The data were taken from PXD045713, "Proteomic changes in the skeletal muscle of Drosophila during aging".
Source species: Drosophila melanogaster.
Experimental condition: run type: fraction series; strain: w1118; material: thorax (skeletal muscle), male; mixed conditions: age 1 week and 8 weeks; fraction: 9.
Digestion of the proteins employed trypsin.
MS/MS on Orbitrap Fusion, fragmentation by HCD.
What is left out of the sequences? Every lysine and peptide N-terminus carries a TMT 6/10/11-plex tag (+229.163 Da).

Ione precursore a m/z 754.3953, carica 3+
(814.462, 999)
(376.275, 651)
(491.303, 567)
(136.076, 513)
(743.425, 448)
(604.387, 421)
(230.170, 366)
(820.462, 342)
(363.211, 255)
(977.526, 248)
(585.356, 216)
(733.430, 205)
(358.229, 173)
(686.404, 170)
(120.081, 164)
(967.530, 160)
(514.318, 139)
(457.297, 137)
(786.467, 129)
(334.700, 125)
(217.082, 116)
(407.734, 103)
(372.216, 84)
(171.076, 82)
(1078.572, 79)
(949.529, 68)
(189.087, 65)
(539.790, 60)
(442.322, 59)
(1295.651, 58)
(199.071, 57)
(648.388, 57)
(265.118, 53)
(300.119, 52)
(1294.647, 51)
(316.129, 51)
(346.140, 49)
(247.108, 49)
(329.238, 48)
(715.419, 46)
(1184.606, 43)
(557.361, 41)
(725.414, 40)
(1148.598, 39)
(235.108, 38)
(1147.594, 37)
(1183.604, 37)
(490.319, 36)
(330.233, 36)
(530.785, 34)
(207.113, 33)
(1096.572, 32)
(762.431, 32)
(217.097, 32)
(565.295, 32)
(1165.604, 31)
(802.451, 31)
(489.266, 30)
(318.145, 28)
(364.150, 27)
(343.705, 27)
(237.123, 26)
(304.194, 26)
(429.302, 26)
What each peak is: 814.462 (b7) | 376.275 (y1) | 491.303 (y2) | 136.076 (imm(Y)) | 743.425 (b6) | 604.387 (y3) | 230.170 (intact tag) | 820.462 (y5) | 977.526 (b8) | 585.356 (b4) | 733.430 (y4) | 358.229 (b1) | 686.404 (b5) | 120.081 (imm(F)) | 967.530 (y6) | 514.318 (b3) | 457.297 (b2) | 786.467 (a7) | 217.082 (internal SE) | 171.076 (internal TS-H2O) | 1078.572 (b9) | 949.529 (a8) | 189.087 (internal TS) | 539.790 (y7-H2O^2) | 1295.651 (b11 iso1) | 199.071 (internal SE-H2O) | 265.118 (internal YT) | 1294.647 (b11) | 346.140 (internal SEF-H2O) | 247.108 (internal YT-H2O) | 715.419 (y4-H2O) | 1184.606 (y8 iso1) | 557.361 (a4) | 725.414 (b6-H2O) | 1148.598 (b10-H2O iso1) | 235.108 (internal AY) | 1147.594 (b10-H2O) | 1183.604 (y8) | 330.233 (a1) | 207.113 (internal AY-CO) | 1096.572 (y7) | 1165.604 (b10) | 802.451 (y5-H2O) | 364.150 (internal SEF) | 237.123 (internal YT-CO) | 429.302 (a2)
Best hit: QVGATGAYTSEFSELDK (99%)
Modifications: only the fixed ones; Share of listed intensity explained: 87%; Backbone bonds with an ion: 16 of 16; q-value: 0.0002; Source protein: Laminin subunit beta-1 (LanB1, P11046); Position in protein: 1219-1235; Order taken from the database: none